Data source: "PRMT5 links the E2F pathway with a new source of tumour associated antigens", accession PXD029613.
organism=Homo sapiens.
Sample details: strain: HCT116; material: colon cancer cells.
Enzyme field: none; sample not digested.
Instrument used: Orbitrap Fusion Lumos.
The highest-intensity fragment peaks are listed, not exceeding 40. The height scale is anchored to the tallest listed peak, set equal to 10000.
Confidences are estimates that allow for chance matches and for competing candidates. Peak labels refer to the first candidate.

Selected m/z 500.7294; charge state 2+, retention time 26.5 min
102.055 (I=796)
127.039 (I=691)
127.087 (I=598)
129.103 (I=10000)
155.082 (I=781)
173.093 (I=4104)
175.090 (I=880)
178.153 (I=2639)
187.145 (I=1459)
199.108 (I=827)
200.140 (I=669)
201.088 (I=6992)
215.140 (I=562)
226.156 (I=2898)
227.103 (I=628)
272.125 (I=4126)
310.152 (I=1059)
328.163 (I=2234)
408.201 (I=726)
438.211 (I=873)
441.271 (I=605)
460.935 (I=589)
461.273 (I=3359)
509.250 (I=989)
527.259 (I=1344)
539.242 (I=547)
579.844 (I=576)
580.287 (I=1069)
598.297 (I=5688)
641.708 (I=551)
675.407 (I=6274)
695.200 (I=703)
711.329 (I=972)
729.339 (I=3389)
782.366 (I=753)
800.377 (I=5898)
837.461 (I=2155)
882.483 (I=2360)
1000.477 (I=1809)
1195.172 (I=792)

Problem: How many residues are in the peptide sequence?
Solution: Length: 10 residues.

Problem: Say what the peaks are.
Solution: y3 +HTA (328.16) | y5 +AQ (527.26) | y6 +A (598.30) | y7 +M (729.34) | y8 +A (800.38) | b2 +AE (201.09) | b3 +A (272.13) | y3-H2O (310.15) | y4-H2O (438.21) | y5-H2O (509.25) | y6-H2O (580.29) | y7-H2O (711.33) | y8-H2O (782.37) | a2 (173.09) | int. AAQH (408.20) | immonium E (102.06)

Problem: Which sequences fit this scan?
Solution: AEAMAAQHTA (prob. 0.99)

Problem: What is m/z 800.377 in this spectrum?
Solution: The ion y8 gives the peak at m/z 800.377; it corresponds to the last 8 residues (AMAAQHTA), charge 1+.

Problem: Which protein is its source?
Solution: Nuclear mitotic apparatus protein 1 (NUMA1, Q14980), residues 790 to 799.

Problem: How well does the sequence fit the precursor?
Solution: From the calculated m/z, 500.7295, an error of -0.1 ppm follows.